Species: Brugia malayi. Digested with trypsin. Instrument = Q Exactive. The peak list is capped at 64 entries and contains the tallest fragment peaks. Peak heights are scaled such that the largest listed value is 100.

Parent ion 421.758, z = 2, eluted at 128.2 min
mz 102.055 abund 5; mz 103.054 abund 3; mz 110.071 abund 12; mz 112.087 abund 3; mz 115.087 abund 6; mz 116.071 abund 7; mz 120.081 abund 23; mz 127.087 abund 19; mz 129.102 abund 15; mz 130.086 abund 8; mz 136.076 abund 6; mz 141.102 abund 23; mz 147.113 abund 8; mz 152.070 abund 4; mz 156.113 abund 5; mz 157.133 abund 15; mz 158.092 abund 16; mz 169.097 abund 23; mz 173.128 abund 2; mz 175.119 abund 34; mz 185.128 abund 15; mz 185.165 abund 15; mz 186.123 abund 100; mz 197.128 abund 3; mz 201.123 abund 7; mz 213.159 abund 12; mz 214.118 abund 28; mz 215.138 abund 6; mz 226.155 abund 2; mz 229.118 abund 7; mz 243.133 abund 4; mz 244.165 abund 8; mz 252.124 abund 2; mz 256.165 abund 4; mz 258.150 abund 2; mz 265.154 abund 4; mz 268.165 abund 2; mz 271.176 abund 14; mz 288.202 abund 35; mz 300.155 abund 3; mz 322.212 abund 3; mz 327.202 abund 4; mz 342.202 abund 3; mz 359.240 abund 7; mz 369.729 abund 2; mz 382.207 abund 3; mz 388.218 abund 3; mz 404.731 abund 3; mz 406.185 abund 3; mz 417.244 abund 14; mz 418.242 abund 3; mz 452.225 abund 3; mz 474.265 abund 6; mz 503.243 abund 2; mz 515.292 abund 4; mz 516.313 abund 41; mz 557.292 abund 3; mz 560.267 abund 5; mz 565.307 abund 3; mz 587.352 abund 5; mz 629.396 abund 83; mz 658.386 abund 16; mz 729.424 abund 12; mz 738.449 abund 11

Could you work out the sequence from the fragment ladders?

The precursor appears at m/z 421.758 with charge 2+; its neutral mass is 841.501 Da.

y series, reading in from the C-terminus, initial value water plus a proton (19.018):
y1 175.119: +156.101 = R
y2 288.202: +113.083 = L/I
y3 359.240: +71.038 = A
y4 474.265: +115.025 = D
y5 587.352: +113.087 = L/I
y6 658.386: +71.034 = A
y7 729.424: +71.038 = A
Step from the last y ion to MH+: 113.08 = L/I

With a proton (1.007) as the starting point, the b ladder from the N-terminus reads:
b2 185.128: +184.121 = a gap that may be A + L/I (this step gives no order)
b3 256.165: +71.037 = A

The peptide that matches is IAAIDALR, with a calculated mass of 841.502 Da. The masses do not tell L from I, so that choice is not read from the ladders.

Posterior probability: 99%
Fragment ions: 175.119 -> y1, 288.202 -> y2, 359.240 -> y3, 474.265 -> y4, 587.352 -> y5, 658.386 -> y6, 729.424 -> y7, 185.128 -> b2, 256.165 -> b3, 158.092 -> y1-NH3, 271.176 -> y2-NH3, 157.133 -> a2, 300.155 -> int(AID), 112.087 -> immonium R-NH3